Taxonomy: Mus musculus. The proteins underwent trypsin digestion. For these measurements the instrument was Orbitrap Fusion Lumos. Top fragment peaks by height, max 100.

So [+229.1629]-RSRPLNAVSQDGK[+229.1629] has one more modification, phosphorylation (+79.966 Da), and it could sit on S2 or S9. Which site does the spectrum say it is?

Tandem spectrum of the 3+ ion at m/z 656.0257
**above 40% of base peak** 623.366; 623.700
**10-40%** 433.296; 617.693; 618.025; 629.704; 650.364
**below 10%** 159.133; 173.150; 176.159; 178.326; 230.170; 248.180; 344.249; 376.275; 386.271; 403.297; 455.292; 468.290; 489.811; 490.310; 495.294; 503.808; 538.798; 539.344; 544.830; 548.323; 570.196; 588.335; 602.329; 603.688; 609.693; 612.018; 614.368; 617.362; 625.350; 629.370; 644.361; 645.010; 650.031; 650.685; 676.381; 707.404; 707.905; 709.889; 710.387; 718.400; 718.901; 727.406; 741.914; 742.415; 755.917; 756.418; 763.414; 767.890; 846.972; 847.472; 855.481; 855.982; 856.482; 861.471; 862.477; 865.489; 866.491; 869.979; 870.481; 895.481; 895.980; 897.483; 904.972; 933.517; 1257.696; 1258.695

The modification must be on S2, not on S9, to fit y5 at 763.414, y6 at 862.477 and y10 at 1257.696. Localized to S2: [+229.1629]-RS[+79.9663]RPLNAVSQDGK[+229.1629].

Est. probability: 0.99
Peak assignments:
precursor-H3PO4+++: 623.366
y2: 433.296
cleaved tag: 230.170
y5: 763.414
b11-H3PO4++ M+1: 718.901
b11-H3PO4++: 718.400
y3: 548.323
y12-H3PO4++ M+1: 742.415
b1: 386.271
y12-H3PO4++: 741.914
y6: 862.477
int PLNAV: 495.294
y4: 676.381
y11++ M+1: 707.905
y10 M+1: 1258.695
y1: 376.275
b2-H3PO4: 455.292
b7-H3PO4++: 503.808
y10: 1257.696
y7: 933.517
y11++: 707.404
b8++: 602.329
b6-H3PO4++: 468.290